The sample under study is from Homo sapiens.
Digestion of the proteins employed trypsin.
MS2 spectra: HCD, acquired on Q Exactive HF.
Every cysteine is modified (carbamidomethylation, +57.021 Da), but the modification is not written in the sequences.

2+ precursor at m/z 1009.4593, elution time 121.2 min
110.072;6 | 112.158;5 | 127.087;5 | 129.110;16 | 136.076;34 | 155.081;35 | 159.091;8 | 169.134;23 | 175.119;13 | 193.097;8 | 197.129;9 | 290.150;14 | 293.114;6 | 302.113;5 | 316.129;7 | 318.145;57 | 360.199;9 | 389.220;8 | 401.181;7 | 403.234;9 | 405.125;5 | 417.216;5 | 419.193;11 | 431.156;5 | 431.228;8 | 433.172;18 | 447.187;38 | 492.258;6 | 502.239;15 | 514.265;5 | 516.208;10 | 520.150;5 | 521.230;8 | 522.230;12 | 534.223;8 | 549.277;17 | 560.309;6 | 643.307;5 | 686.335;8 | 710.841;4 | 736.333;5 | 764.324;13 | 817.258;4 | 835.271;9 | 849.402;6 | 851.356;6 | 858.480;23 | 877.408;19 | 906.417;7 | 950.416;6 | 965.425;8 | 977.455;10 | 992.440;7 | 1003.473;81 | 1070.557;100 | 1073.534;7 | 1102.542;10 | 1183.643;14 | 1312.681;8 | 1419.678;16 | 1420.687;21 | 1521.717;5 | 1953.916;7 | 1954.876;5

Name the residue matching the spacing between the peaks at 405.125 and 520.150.
A gap of 115.025 fits aspartate (D), residue mass 115.027.

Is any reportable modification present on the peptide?
None to report.

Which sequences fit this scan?
DSSDDWEIPDGQITVGQR (very high)

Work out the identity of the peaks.
- 159.091: imm. W
- 175.119: y1
- 360.199: y3
- 405.125: b4
- 431.156: DWE internal
- 520.150: b5
- 560.309: y5
- 817.258: b7-H2O
- 835.271: b7
- 858.480: y8
- 1070.557: y10
- 1183.643: y11
- 1312.681: y12